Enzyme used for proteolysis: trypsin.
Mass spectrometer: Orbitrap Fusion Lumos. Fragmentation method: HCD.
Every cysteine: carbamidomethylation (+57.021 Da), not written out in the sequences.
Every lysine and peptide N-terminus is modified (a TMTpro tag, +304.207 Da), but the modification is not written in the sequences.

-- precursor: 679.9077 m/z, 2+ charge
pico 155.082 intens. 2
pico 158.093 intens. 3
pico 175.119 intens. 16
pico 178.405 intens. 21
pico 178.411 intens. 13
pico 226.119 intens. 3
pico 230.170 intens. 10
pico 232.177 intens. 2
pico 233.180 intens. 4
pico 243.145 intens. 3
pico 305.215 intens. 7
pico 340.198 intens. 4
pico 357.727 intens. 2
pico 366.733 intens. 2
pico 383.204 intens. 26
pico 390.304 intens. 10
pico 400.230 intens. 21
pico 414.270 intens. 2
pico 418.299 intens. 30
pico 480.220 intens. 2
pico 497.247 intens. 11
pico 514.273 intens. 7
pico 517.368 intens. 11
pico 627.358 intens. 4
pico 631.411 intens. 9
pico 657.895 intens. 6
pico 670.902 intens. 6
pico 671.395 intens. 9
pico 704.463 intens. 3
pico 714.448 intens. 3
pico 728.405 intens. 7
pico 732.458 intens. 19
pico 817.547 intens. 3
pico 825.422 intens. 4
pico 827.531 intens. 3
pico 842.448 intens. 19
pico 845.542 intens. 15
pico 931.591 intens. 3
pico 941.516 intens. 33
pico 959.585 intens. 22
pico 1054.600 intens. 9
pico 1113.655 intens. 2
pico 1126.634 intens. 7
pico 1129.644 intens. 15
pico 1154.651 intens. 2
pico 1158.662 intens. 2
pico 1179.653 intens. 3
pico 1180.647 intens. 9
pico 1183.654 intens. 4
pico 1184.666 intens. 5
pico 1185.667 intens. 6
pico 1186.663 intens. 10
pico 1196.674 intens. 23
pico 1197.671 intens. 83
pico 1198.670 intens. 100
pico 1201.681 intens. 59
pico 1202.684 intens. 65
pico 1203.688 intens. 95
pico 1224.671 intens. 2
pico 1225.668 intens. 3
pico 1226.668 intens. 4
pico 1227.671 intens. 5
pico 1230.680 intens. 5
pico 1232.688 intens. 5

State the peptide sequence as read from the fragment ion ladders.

The neutral mass is 1357.801 Da for the 2+ precursor at m/z 679.9077.

The y series goes from the C-terminus, and its starting value is water plus a proton (19.018):
y1 175.119: +156.101 = R
y(n) 400.230: +225.111 = a gap that could be P + Q
y(n) 514.273: +114.043 = N
y(n) 627.358: +113.085 = L/I
y(n) 728.405: +101.047 = T
y(n) 842.448: +114.043 = N
y(n) 941.516: +99.068 = V
The last y ion falls 417.29 short of MH+, which corresponds to L/I with the terminal +304.21

b ladder as read from the N-terminus, with a proton (1.007) as the base:
b1 418.299: +417.292 = L/I with the terminal +304.21
b2 517.368: +99.069 = V
b3 631.411: +114.043 = N
b4 732.458: +101.047 = T
b5 845.542: +113.084 = L/I
b6 959.585: +114.043 = N
b8 1113.655: +154.070 = a gap that could be G + P
MH+ minus water minus the last b ion: 227.14 = a gap that could be A + R, or L/I + N, or Q + V

Joining the ladders at b 1113.655 and y 175.119: 71.04 = A

Partial sequence: LVNTLN[154.070]AR. L stands for leucine or isoleucine, which have the same mass.

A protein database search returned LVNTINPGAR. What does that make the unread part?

PG weighs 154.074, for the gap of 154.070.
Whole peptide: calculated 1357.800 Da, measured 1357.801.

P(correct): 99%
Explained peaks: 158.093 is y1-NH3 | 175.119 is y1 | 226.119 is internal PGA | 305.215 is intact tag | 383.204 is y4-NH3 | 390.304 is a1 | 400.230 is y4 | 418.299 is b1 | 497.247 is y5-NH3 | 514.273 is y5 | 517.368 is b2 | 627.358 is y6 | 631.411 is b3 | 670.902 is parent-H2O++ | 671.395 is parent-NH3++ | 704.463 is a4 | 714.448 is b4-H2O | 728.405 is y7 | 732.458 is b4 | 817.547 is a5 | 825.422 is y8-NH3 | 827.531 is b5-H2O | 842.448 is y8 | 845.542 is b5 | 931.591 is a6 | 941.516 is y9 | 959.585 is b6 | 1113.655 is b8